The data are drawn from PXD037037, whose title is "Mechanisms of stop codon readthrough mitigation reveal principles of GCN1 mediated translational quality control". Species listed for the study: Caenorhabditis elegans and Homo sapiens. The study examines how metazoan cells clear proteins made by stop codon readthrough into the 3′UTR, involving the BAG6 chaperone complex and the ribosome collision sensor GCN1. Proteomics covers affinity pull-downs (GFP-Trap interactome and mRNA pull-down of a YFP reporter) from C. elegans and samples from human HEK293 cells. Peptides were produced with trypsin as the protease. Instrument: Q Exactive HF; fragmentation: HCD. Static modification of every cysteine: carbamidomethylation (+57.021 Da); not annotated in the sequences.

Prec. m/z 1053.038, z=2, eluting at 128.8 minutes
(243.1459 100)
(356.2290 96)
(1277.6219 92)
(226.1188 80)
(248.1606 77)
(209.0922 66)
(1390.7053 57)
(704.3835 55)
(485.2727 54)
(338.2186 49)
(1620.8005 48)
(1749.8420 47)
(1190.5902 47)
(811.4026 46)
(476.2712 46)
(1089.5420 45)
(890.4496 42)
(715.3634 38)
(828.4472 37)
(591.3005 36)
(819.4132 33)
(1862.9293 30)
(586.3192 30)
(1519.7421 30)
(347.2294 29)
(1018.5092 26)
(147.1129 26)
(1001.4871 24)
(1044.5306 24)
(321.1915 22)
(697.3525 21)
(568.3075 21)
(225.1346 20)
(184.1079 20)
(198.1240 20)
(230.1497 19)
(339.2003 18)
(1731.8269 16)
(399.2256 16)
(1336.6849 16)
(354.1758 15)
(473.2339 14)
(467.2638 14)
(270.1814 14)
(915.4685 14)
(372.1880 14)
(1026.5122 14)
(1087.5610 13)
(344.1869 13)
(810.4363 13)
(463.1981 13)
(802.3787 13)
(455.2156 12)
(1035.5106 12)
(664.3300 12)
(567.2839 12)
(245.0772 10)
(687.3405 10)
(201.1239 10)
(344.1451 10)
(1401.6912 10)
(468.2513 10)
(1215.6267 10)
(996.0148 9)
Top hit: NKLETELSTAQADLDEVTK
Certainty: secure, 99%
Molecular formula: C88H149N23O36
Calculated monoisotopic mass: 2104.0536 Da
Backbone bonds with an ion: 18 of 18
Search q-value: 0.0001
Protein match: Paramyosin (unc-15, P10567)
Protein positions: 656-674
Organism: Caenorhabditis elegans
Fragment annotation: y1+ 147.1129, int LS 201.1239, b2-H2O+ 225.1346, b2-NH3+ 226.1188, y2-H2O+ 230.1497, b2+ 243.1459, int DE 245.0772, y2+ 248.1606, b3-H2O+ 338.2186, b3-NH3+ 339.2003, int DLD 344.1451, y3+ 347.2294, b3+ 356.2290, int TAQA 372.1880, b4-H2O+ 467.2638, b4-NH3+ 468.2513, y4+ 476.2712, b4+ 485.2727, b5-H2O+ 568.3075, b5+ 586.3192, y5+ 591.3005, y13-NH3++ 687.3405, b6-H2O+ 697.3525, y6+ 704.3835, b6+ 715.3634, y7-NH3+ 802.3787, b7-H2O+ 810.4363, y7+ 819.4132, b7+ 828.4472, y8+ 890.4496, b8+ 915.4685, y18++ 996.0148, y9-NH3+ 1001.4871, y9+ 1018.5092, precursor-NH3++ 1044.5306, b10+ 1087.5610, y10+ 1089.5420, y11+ 1190.5902, b11+ 1215.6267, y12+ 1277.6219, y13+ 1390.7053, b13+ 1401.6912, y14+ 1519.7421, y15+ 1620.8005, y16-H2O+ 1731.8269, y16+ 1749.8420, y17+ 1862.9293